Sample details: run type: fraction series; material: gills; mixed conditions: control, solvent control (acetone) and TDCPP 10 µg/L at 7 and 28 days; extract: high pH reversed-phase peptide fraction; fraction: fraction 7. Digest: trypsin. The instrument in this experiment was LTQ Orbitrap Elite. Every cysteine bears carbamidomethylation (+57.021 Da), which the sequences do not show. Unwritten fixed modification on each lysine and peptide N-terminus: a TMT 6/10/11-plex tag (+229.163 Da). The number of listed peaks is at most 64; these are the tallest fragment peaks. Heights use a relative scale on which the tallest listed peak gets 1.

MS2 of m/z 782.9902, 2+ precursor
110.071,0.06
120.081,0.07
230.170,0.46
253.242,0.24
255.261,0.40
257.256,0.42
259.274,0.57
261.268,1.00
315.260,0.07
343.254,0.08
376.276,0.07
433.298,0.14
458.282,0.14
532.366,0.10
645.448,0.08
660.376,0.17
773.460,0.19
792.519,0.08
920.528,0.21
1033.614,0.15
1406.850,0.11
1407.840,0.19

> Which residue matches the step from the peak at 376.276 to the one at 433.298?
Delta = 57.022; match: glycine (G) (residue mass 57.021).

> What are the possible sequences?
IDTTLFLVGK
Estimated probability: 99%

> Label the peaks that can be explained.
mz,ion
376.276,y1
433.298,y2
532.366,y3
645.448,y4
792.519,y5
343.254,b1
458.282,b2
660.376,b4
773.460,b5
920.528,b6
1033.614,b7
315.260,a1
120.081,Imm-F
230.170,cleaved tag

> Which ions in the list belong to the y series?
y1, y2, y3, y4 and y5.

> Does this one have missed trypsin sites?
There are none.